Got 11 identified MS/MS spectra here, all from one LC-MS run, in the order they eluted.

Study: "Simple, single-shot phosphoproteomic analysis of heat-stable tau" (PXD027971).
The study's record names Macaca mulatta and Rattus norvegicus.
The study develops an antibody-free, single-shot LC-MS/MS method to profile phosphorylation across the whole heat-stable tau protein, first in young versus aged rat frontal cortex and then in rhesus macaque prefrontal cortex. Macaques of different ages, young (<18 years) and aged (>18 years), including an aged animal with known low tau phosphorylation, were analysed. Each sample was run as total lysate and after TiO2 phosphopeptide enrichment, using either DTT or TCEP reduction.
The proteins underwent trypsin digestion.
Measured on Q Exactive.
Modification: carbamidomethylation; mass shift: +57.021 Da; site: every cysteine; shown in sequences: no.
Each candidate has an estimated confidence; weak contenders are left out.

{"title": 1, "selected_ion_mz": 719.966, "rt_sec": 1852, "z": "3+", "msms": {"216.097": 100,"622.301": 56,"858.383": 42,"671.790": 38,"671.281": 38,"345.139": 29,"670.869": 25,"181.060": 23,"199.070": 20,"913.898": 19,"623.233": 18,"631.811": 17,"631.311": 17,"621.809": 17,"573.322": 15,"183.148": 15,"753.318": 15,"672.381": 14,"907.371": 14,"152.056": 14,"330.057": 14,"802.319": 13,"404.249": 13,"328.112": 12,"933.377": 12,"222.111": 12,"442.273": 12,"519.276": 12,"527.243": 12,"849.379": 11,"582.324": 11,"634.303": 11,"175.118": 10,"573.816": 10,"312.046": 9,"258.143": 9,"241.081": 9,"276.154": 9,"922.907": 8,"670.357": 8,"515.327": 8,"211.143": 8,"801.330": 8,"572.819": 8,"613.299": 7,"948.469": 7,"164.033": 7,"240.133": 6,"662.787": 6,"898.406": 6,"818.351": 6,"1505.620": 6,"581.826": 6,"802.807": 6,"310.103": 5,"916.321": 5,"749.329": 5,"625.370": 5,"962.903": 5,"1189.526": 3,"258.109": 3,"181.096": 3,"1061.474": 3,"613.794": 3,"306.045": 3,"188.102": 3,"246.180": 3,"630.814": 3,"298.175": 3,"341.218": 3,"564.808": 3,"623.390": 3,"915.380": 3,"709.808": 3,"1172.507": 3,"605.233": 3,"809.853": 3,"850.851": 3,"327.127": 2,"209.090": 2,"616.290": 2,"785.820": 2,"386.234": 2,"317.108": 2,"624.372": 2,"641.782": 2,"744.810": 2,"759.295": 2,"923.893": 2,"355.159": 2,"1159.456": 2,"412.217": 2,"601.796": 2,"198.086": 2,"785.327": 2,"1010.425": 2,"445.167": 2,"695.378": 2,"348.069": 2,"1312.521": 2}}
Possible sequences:
* SQEPISNDQKDS(ph)DDDKEK, 99%
Chemical formula: C82H133N24O42P
Share of listed intensity explained: 38%
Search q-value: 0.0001
Peak assignments:
188.102 → a2
198.086 → b2-H2O
199.070 → b2-NH3
216.097 → b2
258.143 → y2-H2O
276.154 → y2
298.175 → internal PIS
317.108 → internal SND
327.127 → b3-H2O
328.112 → b3-NH3
345.139 → b3
355.159 → internal QEP
386.234 → y3-H2O
404.249 → y3
412.217 → internal PISN
445.167 → internal SNDQ
519.276 → y4
527.243 → internal PISND
616.290 → y5-H2O
634.303 → y5
709.808 → y12-H3PO4(2+)
749.329 → y6
753.318 → y13-H3PO4(2+)
809.853 → y14-H3PO4(2+)
818.351 → y7-H3PO4
858.383 → y15-H3PO4(2+)
907.371 → y15(2+)
916.321 → y7
922.907 → y16-H3PO4(2+)
933.377 → y8-H3PO4
1061.474 → y9-H3PO4
1159.456 → y9
1189.526 → y10-H3PO4
1505.620 → y13-H3PO4

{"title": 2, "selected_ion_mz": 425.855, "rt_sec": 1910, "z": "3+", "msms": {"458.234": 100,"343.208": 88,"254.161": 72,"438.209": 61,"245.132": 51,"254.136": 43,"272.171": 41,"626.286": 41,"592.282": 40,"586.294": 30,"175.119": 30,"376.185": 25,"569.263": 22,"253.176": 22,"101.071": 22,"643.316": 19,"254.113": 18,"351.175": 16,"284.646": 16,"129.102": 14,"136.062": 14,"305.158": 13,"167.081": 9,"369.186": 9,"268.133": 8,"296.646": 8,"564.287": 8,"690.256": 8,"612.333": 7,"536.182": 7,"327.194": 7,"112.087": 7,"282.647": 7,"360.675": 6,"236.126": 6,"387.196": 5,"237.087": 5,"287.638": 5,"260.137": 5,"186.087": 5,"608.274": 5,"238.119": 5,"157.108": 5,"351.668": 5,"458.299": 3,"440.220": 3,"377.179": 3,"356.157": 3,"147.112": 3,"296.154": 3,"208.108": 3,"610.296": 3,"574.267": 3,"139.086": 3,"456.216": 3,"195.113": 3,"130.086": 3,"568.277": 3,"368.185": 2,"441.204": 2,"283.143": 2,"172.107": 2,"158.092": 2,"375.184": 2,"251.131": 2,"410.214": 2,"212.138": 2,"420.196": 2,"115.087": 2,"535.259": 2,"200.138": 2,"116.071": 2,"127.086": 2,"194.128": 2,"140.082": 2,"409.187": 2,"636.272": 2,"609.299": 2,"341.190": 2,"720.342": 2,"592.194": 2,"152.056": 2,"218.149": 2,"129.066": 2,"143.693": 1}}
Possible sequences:
* RPDS(ph)PGQDAPR, 99%
Chemical formula: C48H79N18O21P
Share of listed intensity explained: 66%
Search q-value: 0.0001
Peak assignments:
101.071 → imm Q
112.087 → imm R-NH3
157.108 → y1-H2O
158.092 → y1-NH3
172.107 → y3(2+)
175.119 → y1
186.087 → internal GQ
254.161 → b2
268.133 → b5-H3PO4(2+)
272.171 → y2
284.646 → y5-H2O(2+)
296.646 → b6-H3PO4(2+)
341.190 → a3
343.208 → y3
351.175 → b3-H2O
360.675 → b7-H3PO4(2+)
369.186 → b3
438.209 → b4-H3PO4
440.220 → y4-H2O
441.204 → y4-NH3
458.234 → y4
535.259 → b5-H3PO4
536.182 → b4
568.277 → y5-H2O
569.263 → y5-NH3
586.294 → y5
592.282 → b6-H3PO4
626.286 → y6-NH3
643.316 → y6
690.256 → b6
720.342 → b7-H3PO4

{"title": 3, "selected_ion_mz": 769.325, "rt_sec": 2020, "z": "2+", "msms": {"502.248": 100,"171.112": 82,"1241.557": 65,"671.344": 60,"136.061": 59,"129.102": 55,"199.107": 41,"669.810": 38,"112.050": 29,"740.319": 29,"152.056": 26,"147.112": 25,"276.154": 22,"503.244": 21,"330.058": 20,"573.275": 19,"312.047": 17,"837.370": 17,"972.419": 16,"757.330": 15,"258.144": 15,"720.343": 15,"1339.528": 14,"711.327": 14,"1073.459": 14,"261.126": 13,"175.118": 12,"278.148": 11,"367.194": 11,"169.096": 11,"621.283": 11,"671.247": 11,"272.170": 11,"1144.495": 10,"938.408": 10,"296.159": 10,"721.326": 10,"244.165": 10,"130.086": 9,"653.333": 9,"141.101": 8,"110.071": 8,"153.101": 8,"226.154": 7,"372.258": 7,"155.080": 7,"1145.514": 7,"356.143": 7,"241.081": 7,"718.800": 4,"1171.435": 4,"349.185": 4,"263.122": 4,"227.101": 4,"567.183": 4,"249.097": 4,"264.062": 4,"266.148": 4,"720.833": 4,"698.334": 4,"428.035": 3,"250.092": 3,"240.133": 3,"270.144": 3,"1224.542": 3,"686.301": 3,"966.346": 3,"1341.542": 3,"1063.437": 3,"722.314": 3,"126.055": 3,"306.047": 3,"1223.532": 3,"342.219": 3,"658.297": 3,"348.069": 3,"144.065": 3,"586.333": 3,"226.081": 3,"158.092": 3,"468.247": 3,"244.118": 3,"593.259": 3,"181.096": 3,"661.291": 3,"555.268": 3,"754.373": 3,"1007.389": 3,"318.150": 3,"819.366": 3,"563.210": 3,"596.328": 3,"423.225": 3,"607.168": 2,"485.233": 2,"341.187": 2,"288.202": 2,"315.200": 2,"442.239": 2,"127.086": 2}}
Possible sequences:
* TPPATSQAS(ph)DPEEK, 99%
Chemical formula: C60H97N16O29P
Share of listed intensity explained: 55%
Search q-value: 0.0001
Peak assignments:
129.102 → y1-H2O
130.086 → y1-NH3
141.101 → internal PA-CO
147.112 → y1
169.096 → internal PA
171.112 → a2
181.096 → b2-H2O
199.107 → b2
227.101 → internal PE
258.144 → y2-H2O
266.148 → internal PPA
270.144 → internal PAT
276.154 → y2
278.148 → b3-H2O
296.159 → b3
349.185 → b4-H2O
356.143 → internal PEE
367.194 → b4
468.247 → b5
485.233 → internal PATSQ
502.248 → y4
555.268 → b6
621.283 → y12-H3PO4(2+)
669.810 → y13-H3PO4(2+)
686.301 → y6-H3PO4
718.800 → y13(2+)
720.343 → precursor-H3PO4(2+)
754.373 → b8
757.330 → y7-H3PO4
938.408 → b10-H3PO4
966.346 → y8-NH3
972.419 → y9-H3PO4
1073.459 → y10-H3PO4
1144.495 → y11-H3PO4
1171.435 → y10
1241.557 → y12-H3PO4
1339.528 → y12

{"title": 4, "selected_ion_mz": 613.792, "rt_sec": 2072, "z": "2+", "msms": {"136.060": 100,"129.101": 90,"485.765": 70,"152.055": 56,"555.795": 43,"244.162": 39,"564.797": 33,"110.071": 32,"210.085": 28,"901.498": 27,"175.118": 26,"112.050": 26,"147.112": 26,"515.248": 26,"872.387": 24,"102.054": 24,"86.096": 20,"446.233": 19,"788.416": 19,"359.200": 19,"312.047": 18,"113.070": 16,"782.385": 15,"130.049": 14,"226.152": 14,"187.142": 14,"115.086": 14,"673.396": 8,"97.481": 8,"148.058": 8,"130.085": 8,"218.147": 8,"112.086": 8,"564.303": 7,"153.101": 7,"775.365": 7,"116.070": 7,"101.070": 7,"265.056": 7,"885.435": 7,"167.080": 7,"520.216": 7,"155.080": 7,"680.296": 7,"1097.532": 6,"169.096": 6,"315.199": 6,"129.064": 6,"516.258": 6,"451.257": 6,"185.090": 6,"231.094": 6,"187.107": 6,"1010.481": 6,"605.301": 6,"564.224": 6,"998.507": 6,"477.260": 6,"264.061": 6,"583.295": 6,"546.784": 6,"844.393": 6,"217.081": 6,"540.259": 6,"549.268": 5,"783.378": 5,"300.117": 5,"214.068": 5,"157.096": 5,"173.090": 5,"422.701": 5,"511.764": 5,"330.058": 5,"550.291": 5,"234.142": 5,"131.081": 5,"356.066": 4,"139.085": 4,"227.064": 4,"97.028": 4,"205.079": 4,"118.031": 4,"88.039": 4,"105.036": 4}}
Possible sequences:
* ESEVQAHSPSR, 90%
Chemical formula: C49H79N17O20
Share of listed intensity explained: 15%
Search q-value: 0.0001
Peak assignments:
101.070 → imm Q
102.054 → a1
110.071 → imm H
112.086 → imm R-NH3
175.118 → y1
217.081 → b2
359.200 → y3
446.233 → y4
540.259 → y10-H2O(2+)
549.268 → y10(2+)
583.295 → y5
782.385 → y7
1010.481 → y9
1097.532 → y10

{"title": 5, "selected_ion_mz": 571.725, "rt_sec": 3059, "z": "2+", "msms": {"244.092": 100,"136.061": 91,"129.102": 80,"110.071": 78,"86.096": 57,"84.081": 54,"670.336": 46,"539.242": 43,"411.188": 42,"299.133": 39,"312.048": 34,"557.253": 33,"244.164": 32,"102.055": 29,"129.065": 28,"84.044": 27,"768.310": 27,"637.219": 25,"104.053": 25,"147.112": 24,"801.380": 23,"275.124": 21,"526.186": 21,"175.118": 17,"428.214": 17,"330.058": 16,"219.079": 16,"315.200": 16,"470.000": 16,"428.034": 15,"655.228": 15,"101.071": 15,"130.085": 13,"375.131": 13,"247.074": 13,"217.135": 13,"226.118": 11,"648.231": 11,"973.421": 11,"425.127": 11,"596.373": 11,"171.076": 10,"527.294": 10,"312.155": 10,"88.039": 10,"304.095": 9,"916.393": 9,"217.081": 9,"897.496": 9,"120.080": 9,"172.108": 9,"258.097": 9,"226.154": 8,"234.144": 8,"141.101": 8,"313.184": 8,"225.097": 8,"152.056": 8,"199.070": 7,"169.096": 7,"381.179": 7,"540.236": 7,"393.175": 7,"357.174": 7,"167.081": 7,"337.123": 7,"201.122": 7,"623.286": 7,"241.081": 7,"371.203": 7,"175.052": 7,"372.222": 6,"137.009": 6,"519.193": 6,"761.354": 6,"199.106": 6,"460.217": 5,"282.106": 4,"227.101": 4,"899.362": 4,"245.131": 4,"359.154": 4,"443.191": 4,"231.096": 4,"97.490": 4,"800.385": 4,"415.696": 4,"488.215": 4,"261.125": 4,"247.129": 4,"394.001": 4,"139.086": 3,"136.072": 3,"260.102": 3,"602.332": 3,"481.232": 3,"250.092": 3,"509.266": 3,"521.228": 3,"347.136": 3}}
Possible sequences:
* AGDMLEDS(ph)PK, 99%
Chemical formula: C43H72N11O21PS
Share of listed intensity explained: 49%
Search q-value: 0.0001
Peak assignments:
84.044 → imm E-H2O
84.081 → imm K-NH3
86.096 → imm L/I
88.039 → imm D
101.071 → a2
102.055 → imm E
104.053 → imm M
129.065 → b2
129.102 → y1-H2O
130.085 → y1-NH3
147.112 → y1
226.154 → y2-H2O
244.092 → b3
244.164 → y2
304.095 → internal GDM
313.184 → y3-H3PO4
347.136 → a4
375.131 → b4
428.214 → y4-H3PO4
460.217 → a5
488.215 → b5
526.186 → y4
557.253 → y5-H3PO4
637.219 → y5-H2O
655.228 → y5
670.336 → y6-H3PO4
768.310 → y6
801.380 → y7-H3PO4
899.362 → y7
916.393 → y8-H3PO4
973.421 → y9-H3PO4

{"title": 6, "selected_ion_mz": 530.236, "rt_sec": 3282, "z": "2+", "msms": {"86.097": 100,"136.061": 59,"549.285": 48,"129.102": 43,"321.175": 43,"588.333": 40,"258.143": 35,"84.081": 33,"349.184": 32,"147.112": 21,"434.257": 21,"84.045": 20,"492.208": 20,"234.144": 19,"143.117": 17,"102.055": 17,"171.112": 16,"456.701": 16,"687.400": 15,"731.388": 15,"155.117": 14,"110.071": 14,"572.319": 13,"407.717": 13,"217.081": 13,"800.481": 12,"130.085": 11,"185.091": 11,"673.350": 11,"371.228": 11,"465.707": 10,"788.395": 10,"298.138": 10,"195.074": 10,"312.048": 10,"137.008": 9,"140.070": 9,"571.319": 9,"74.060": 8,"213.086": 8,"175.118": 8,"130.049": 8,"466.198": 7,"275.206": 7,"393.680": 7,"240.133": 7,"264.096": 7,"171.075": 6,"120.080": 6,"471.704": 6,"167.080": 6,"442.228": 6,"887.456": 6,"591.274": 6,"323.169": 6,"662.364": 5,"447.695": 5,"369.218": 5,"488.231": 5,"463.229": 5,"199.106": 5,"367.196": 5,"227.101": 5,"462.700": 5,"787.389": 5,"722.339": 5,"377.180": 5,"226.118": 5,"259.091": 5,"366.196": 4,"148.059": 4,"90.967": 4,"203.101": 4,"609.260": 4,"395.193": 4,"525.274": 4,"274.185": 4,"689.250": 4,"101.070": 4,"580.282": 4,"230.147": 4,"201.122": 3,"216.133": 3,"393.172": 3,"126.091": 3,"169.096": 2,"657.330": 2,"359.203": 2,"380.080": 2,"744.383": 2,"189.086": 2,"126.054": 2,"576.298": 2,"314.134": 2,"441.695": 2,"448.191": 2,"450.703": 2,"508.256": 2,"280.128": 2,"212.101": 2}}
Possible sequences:
* ETS(ph)LDISSK, 95%
* ET(ph)SLDISSK, 5%
Same sequence; the site is what is uncertain.
Chemical formula: C40H71N10O21P
Share of listed intensity explained: 41%
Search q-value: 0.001
Peak assignments (first sequence):
74.060 → imm T
84.045 → imm E-H2O
84.081 → imm K-NH3
86.097 → imm L/I
102.055 → a1
129.102 → y1-H2O
130.085 → y1-NH3
147.112 → y1
203.101 → a2
213.086 → b2-H2O
216.133 → y2-H2O
234.144 → y2
321.175 → y3
366.196 → y7-H3PO4(2+)
380.080 → b3-H2O
434.257 → y4
456.701 → y8-H2O(2+)
465.707 → y8(2+)
549.285 → y5
662.364 → y6
731.388 → y7-H3PO4

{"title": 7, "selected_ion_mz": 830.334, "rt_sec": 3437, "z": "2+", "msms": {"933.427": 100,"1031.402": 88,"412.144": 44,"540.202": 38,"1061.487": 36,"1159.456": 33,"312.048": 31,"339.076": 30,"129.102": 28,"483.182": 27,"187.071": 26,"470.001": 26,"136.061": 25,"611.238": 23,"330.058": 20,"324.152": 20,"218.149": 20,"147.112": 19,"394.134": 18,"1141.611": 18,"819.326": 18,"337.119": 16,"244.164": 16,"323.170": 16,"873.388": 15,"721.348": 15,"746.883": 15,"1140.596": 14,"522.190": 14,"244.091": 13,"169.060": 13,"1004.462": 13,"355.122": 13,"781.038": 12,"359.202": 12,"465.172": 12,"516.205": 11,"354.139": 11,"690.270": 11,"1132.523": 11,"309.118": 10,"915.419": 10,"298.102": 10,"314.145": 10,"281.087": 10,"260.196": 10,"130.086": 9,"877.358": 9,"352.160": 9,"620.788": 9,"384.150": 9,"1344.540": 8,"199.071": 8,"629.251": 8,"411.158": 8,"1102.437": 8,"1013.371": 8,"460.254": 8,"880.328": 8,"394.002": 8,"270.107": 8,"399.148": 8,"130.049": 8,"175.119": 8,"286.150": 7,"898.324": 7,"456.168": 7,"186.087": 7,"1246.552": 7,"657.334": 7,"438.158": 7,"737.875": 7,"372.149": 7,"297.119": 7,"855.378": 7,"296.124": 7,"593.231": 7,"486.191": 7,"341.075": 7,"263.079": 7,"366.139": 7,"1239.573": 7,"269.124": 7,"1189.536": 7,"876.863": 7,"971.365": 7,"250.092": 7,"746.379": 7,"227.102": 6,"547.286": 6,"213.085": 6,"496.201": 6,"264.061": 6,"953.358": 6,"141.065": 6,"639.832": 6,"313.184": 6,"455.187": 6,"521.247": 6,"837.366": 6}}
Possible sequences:
* EGEGGAGAPDSSSFS(ph)PK, 98%
Chemical formula: C65H99N18O31P
Share of listed intensity explained: 50%
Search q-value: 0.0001
Peak assignments:
129.102 → y1-H2O
130.086 → y1-NH3
147.112 → y1
169.060 → b2-H2O
186.087 → internal GGA
187.071 → b2
213.085 → internal PD
244.091 → internal GEG
244.164 → y2
298.102 → b3-H2O
313.184 → y3-H3PO4
355.122 → b4-H2O
394.134 → y3-NH3
411.158 → y3
412.144 → b5-H2O
460.254 → y4-H3PO4
483.182 → b6-H2O
516.205 → y9(2+)
540.202 → b7-H2O
547.286 → y5-H3PO4
611.238 → b8-H2O
629.251 → b8
721.348 → y7-H3PO4
819.326 → y7
933.427 → y9-H3PO4
1004.462 → y10-H3PO4
1031.402 → y9
1061.487 → y11-H3PO4
1132.523 → y12-H3PO4
1159.456 → y11
1189.536 → y13-H3PO4
1246.552 → y14-H3PO4
1344.540 → y14

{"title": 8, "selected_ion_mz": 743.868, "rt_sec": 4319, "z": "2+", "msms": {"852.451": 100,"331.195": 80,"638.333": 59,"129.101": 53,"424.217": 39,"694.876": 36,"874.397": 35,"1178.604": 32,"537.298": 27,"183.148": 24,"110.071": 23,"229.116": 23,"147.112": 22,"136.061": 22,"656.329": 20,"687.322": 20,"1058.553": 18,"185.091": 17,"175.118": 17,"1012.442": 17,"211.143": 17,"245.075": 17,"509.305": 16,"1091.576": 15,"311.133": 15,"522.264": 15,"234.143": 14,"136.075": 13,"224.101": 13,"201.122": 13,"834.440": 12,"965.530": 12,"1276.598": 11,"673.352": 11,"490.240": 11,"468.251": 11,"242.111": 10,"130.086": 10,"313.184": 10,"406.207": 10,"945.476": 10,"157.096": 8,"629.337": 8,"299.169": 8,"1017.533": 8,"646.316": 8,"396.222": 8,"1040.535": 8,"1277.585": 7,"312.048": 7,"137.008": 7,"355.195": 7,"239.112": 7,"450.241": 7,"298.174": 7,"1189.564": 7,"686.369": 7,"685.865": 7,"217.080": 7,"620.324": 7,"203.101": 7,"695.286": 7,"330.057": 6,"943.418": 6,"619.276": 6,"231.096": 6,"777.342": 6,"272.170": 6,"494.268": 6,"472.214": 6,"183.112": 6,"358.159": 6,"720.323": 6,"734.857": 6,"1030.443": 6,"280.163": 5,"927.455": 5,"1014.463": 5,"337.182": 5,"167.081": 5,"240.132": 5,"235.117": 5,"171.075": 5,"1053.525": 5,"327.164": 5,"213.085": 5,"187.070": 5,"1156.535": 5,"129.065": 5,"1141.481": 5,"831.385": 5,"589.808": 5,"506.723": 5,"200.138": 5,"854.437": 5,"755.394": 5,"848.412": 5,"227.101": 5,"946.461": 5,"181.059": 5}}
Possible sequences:
* LPSGS(ph)LPVSTHPSK, 99%
Chemical formula: C62H104N17O23P
Share of listed intensity explained: 58%
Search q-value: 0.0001
Peak assignments:
110.071 → imm H
129.101 → y1-H2O
130.086 → y1-NH3
147.112 → y1
157.096 → internal PS-CO
167.081 → internal PS-H2O
183.148 → a2
185.091 → internal PS
211.143 → b2
224.101 → internal PSG-H2O
234.143 → y2
235.117 → internal HP
239.112 → internal TH
242.111 → internal PSG
280.163 → b3-H2O
298.174 → b3
313.184 → y3-H2O
331.195 → y3
337.182 → b4-H2O
355.195 → b4
424.217 → b5-H3PO4
450.241 → y4-H2O
468.251 → y4
522.264 → internal PVSTH
537.298 → b6-H3PO4
589.808 → y12-H3PO4(2+)
656.329 → y6
687.322 → y13(2+)
694.876 → precursor-H3PO4(2+)
734.857 → precursor-H2O(2+)
755.394 → y7
831.385 → b8
834.440 → y8-H2O
852.451 → y8
965.530 → y9
1058.553 → b11-H3PO4
1091.576 → y11-H3PO4
1156.535 → b11
1178.604 → y12-H3PO4
1189.564 → y11
1276.598 → y12

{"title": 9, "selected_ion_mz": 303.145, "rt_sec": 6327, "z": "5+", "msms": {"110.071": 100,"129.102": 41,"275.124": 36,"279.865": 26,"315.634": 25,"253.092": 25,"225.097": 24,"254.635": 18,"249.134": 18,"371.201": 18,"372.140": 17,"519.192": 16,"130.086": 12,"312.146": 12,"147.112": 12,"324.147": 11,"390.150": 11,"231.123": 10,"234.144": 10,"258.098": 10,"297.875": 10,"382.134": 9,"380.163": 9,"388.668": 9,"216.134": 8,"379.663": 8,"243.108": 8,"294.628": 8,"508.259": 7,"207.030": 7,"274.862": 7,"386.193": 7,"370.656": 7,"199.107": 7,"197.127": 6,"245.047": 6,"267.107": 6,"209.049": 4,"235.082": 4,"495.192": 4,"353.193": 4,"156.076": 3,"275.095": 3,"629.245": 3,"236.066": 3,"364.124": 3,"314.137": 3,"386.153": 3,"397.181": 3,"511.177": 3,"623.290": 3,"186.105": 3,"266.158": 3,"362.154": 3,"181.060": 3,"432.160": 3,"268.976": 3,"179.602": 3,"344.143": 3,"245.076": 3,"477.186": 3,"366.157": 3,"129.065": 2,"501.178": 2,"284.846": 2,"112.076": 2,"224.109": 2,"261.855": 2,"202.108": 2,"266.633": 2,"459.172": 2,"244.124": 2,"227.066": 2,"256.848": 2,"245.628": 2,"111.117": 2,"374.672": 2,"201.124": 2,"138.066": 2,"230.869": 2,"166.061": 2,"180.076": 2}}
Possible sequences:
* KHHEDEIDHHSK, 99%
Chemical formula: C63H94N22O22
Share of listed intensity explained: 68%
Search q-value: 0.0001
Peak assignments:
110.071 → imm H
129.102 → y1-H2O
130.086 → y1-NH3
147.112 → y1
186.105 → y3(2+)
216.134 → y2-H2O
225.097 → internal HS
227.066 → internal ED-H2O
234.144 → y2
245.076 → internal ED
245.628 → y4-H2O(2+)
249.134 → b2-NH3
253.092 → internal DH
254.635 → y4(2+)
266.158 → b2
266.633 → b4(2+)
267.107 → internal HE
275.124 → internal HH
312.146 → y5(2+)
315.634 → b5-NH3(2+)
324.147 → b5(2+)
344.143 → internal HHS-H2O
353.193 → y3-H2O
362.154 → internal HHS
364.124 → internal HED-H2O
371.201 → y3
379.663 → b6-H2O(2+)
382.134 → internal HED
386.193 → b3-NH3
388.668 → b6(2+)
390.150 → internal DHH
508.259 → y4
511.177 → internal HEDE
519.192 → internal HHED
623.290 → y5

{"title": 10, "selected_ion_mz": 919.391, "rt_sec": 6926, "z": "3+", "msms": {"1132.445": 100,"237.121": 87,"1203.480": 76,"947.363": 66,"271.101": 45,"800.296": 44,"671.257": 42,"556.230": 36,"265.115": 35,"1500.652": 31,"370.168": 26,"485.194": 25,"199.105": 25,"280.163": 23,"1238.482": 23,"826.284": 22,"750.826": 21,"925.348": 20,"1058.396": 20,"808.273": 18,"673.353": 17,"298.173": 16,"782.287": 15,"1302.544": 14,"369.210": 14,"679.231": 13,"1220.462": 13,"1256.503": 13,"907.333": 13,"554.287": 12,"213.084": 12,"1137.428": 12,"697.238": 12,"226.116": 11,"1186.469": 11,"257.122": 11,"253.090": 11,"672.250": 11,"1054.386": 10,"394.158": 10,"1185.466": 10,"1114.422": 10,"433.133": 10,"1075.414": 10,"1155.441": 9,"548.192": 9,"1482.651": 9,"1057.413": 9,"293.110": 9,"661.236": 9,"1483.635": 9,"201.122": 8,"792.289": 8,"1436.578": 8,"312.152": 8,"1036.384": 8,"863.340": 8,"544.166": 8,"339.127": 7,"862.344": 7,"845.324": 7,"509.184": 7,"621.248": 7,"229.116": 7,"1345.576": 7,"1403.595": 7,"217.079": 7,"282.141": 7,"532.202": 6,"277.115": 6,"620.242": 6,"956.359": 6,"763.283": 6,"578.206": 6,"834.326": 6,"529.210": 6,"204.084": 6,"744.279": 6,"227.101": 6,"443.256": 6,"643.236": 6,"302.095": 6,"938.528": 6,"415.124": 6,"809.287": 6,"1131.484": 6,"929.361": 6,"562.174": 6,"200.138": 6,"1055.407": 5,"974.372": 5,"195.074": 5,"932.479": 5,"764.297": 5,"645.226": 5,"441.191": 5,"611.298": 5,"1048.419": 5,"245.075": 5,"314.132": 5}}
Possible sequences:
* TYEDGMEVETTPTVAGQFEDADVDH, 99%
Chemical formula: C116H170N28O48S
Share of listed intensity explained: 77%
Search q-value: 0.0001
Peak assignments:
199.105 → internal TP
201.122 → internal TV
217.079 → internal ED-CO
229.116 → internal EV
237.121 → a2
245.075 → internal ED
253.090 → y2-H2O
257.122 → internal AGQ
265.115 → b2
271.101 → y2
277.115 → internal FE
280.163 → internal PTV-H2O
293.110 → internal YE
298.173 → internal PTV
302.095 → internal EDG
369.210 → internal PTVA
370.168 → y3
394.158 → b3
433.133 → internal EDGM
485.194 → y4
509.184 → b4
529.210 → y9-H2O(2+)
548.192 → b5-H2O
554.287 → internal PTVAGQ
556.230 → y5
671.257 → y6
679.231 → b6-H2O
697.238 → b6
750.826 → y14(2+)
782.287 → y7-H2O
800.296 → y7
808.273 → b7-H2O
826.284 → b7
907.333 → b8-H2O
925.348 → b8
929.361 → y8-H2O
947.363 → y8
1036.384 → b9-H2O
1054.386 → b9
1057.413 → y9-H2O
1058.396 → y9-NH3
1075.414 → y9
1114.422 → y10-H2O
1132.445 → y10
1137.428 → b10-H2O
1155.441 → b10
1185.466 → y11-H2O
1186.469 → y11-H2O M+1
1203.480 → y11
1238.482 → b11-H2O
1302.544 → y12
1403.595 → y13
1436.578 → b13-H2O
1500.652 → y14

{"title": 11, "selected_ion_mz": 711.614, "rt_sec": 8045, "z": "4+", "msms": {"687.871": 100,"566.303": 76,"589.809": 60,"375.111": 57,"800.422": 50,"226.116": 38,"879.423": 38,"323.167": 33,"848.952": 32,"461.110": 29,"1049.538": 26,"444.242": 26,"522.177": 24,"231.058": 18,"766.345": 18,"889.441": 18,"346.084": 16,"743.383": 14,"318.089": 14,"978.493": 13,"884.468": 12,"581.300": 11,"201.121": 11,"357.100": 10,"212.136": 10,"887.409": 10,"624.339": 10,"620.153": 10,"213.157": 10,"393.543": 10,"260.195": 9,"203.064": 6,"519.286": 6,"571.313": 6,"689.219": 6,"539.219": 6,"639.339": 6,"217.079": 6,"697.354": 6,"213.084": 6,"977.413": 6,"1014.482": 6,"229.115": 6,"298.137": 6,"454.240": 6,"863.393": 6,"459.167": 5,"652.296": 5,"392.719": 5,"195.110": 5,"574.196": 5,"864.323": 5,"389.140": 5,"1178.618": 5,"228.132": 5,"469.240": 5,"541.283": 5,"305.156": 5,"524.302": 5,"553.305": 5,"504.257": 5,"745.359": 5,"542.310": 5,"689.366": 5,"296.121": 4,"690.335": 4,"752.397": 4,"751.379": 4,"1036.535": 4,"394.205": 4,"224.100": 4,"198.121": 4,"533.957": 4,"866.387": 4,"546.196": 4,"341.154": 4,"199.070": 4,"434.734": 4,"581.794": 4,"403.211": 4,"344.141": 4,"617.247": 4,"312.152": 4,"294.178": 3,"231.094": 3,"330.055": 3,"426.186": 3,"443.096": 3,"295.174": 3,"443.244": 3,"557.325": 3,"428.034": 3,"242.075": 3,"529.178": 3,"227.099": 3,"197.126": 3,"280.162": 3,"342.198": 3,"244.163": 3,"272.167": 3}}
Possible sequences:
* LNS(ph)EPWGLVAPPQPVPPAEGRPGLER, 90%
Chemical formula: C125H196N35O39P
Share of listed intensity explained: 58%
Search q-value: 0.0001
Peak assignments:
195.110 → internal PP
197.126 → internal PV
198.121 → internal PQ-CO
213.157 → internal LV
226.116 → internal PQ
227.099 → internal EP
228.132 → b2
294.178 → internal PVP
298.137 → internal PAE
323.167 → internal PPQ
392.719 → y7(2+)
393.543 → y11(3+)
394.205 → internal APPQ
426.186 → b4-H3PO4
454.240 → internal PWGL
519.286 → internal PPQPV
533.957 → y15(3+)
541.283 → y10(2+)
553.305 → y5-H2O
566.303 → y16(3+)
571.313 → y5
581.300 → y11-NH3(2+)
589.809 → y11(2+)
624.339 → internal PWGLVA
639.339 → y12(2+)
687.871 → y13(2+)
743.383 → y14-NH3(2+)
766.345 → b7-H3PO4
800.422 → y15(2+)
848.952 → y16(2+)
864.323 → b7
879.423 → b8-H3PO4
884.468 → y17(2+)
977.413 → b8
978.493 → b9-H3PO4
1049.538 → b10-H3PO4
1178.618 → y11